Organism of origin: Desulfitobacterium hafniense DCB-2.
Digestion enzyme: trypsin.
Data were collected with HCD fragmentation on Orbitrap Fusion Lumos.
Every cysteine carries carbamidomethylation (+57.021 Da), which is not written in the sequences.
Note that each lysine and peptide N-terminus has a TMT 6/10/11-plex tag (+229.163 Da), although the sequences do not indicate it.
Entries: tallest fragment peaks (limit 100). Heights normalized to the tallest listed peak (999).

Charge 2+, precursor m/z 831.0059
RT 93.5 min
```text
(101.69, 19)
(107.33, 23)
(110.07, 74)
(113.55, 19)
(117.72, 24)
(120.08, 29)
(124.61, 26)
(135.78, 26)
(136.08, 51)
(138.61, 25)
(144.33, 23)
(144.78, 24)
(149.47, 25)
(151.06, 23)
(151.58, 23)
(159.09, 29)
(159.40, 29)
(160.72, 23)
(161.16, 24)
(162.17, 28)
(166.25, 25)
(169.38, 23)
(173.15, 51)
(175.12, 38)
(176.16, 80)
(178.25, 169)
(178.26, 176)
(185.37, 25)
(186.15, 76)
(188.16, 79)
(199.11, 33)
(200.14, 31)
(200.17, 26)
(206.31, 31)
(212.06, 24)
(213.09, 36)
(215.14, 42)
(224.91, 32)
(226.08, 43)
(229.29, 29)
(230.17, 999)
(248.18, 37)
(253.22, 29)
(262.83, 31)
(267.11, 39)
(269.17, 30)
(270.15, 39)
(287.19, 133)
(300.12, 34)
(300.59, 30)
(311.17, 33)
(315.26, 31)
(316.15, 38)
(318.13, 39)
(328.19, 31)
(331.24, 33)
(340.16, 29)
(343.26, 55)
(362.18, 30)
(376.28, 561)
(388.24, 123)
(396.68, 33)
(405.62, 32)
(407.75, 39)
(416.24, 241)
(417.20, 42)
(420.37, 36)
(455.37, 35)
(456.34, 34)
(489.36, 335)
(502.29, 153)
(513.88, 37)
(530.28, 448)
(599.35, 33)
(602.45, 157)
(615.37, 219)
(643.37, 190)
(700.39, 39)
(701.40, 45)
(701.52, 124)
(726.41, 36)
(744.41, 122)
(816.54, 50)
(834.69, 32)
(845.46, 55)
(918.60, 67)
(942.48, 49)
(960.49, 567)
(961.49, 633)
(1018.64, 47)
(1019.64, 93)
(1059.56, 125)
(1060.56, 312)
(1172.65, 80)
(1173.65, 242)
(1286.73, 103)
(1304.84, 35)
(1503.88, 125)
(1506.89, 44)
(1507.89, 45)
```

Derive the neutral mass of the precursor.
Applying (m/z − 1.00728) × 2 yields 1659.997 Da.

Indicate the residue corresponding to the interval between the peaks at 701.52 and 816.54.
Measured gap 115.02 versus residue mass 115.03: a match to aspartate (D).

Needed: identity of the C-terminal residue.
Lysine (K)

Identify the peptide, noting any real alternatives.
#1 GENITTDVLLK (99%)

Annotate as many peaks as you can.
- 376.28: y(1)
- 489.36: y(2)
- 602.45: y(3)
- 701.52: y(4)
- 816.54: y(5)
- 1018.64: y(7)
- 287.19: b(1)
- 416.24: b(2)
- 530.28: b(3)
- 643.37: b(4)
- 744.41: b(5)
- 845.46: b(6)
- 960.49: b(7)
- 1059.56: b(8)
- 1172.65: b(9)
- 726.41: b(5)-18
- 942.48: b(7)-18
- 388.24: a(2)
- 502.29: a(3)
- 615.37: a(4)
- 300.12: int(TTD-18)
- 316.15: int(TDV)
- 318.13: int(TTD)
- 328.19: int(DVL)
- 417.20: int(TTDV)
- 230.17: cleaved tag
- 961.49: b(7) M+1

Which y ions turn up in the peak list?
y1, y2, y3, y4, y5 and y7.

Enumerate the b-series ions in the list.
b1, b2, b3, b4, b5, b6, b7, b8 and b9.

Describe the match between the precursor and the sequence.
+9.6 ppm, based on a calculated m/z of 830.9979.